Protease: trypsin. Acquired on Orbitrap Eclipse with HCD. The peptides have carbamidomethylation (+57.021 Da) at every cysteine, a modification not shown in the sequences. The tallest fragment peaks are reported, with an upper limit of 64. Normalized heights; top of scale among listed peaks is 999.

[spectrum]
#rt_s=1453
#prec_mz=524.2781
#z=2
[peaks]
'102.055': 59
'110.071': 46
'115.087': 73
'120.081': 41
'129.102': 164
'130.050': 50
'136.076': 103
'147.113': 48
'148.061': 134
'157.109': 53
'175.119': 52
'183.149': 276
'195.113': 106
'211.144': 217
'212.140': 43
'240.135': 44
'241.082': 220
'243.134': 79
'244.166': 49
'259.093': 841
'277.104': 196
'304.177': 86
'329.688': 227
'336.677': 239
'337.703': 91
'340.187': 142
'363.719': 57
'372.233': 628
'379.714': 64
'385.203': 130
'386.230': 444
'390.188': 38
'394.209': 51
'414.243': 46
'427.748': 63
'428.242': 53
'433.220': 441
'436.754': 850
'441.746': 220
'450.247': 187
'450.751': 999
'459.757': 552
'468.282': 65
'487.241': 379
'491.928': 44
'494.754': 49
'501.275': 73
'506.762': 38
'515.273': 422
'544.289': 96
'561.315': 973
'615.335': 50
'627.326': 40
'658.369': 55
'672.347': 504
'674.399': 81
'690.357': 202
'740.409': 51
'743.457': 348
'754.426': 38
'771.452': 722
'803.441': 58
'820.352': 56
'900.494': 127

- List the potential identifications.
  1. RFEKPLEE	99%

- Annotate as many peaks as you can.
  E immonium (102.055) | F immonium (120.081) | y1-H2O (130.050) | y1 (148.061) | int PL-CO (183.149) | int PL (211.144) | int LE (243.134) | y2-H2O (259.093) | y2 (277.104) | b2 (304.177) | b5++ (329.688) | int PLE (340.187) | b6++ (386.230) | y3 (390.188) | b3 (433.220) | b7-H2O++ (441.746) | b7++ (450.751) | int EKPL (468.282) | y4 (487.241) | p-H2O++ (515.273) | b4-NH3 (544.289) | b4 (561.315) | y5 (615.335) | b5 (658.369) | a6 (743.457) | b6-NH3 (754.426) | b6 (771.452) | b7 (900.494)

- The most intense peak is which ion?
  Identity of m/z 450.751: b7++ - the first 7 residues (RFEKPLE), charge 2+.